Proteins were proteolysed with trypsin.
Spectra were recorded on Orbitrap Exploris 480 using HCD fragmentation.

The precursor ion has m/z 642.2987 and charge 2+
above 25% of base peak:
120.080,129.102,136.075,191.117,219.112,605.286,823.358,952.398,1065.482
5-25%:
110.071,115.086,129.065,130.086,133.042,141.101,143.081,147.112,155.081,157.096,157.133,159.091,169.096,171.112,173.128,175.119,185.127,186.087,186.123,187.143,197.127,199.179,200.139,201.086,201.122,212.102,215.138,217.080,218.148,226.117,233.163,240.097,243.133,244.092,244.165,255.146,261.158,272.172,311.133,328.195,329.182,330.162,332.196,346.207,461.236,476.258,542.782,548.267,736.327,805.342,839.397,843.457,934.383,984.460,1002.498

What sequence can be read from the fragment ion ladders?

The 2+ precursor at m/z 642.2987 corresponds to a neutral mass of 1282.583 Da.

y series | from C-terminus | start H2O + H+ (19.018):
y1 147.112: +128.094 = K
y2 218.148: +71.036 = A
y3 346.207: +128.059 = Q
y? 605.286: +259.079 = an unread stretch
y? 952.398: +347.112 = an unread stretch
y? 1065.482: +113.084 = L/I
From: last y ion; to: whole peptide (MH+); difference: 218.11 = possibly A + F (order not shown)

Here is the b series, read from the N-terminus and starting from a proton (1.007):
b2 219.112: +218.105 = possibly A + F (order not shown)
b3 332.196: +113.084 = L/I
b4 461.236: +129.040 = E
b5 548.267: +87.031 = S
b7 736.327: +188.060 = possibly G + M, or S + T (order not shown)
b8 823.358: +87.031 = S

Joining the ladders at b 548.267 and y 605.286: 131.04 = M
Joining the ladders at b 736.327 and y 605.286: 57.02 = G
Joining the ladders at b 823.358 and y 346.207: 115.03 = D

What the steps support is [gap 218.105]LESMGSDQAK; they leave the rest open. Any L could be I.

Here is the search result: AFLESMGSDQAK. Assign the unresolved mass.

AF weighs 218.106, for the gap of 218.105.
Peptide mass: 1282.586 Da (calculated).

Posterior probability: 0.99
Identified fragments: 120.080: immonium F, 129.102: y(1)-H2O, 130.086: y(1)-NH3, 147.112: y(1), 191.117: a(2), 200.139: y(2)-H2O, 201.122: y(2)-NH3, 215.138: internal LE-CO, 217.080: internal ES, 218.148: y(2), 219.112: b(2), 233.163: internal FL-CO, 243.133: internal LE, 244.092: internal DQ, 261.158: internal FL, 328.195: y(3)-H2O, 329.182: y(3)-NH3, 330.162: internal LES, 332.196: b(3), 346.207: y(3), 461.236: b(4), 548.267: b(5), 605.286: y(6), 736.327: b(7), 823.358: b(8), 934.383: y(9)-H2O, 952.398: y(9), 1065.482: y(10)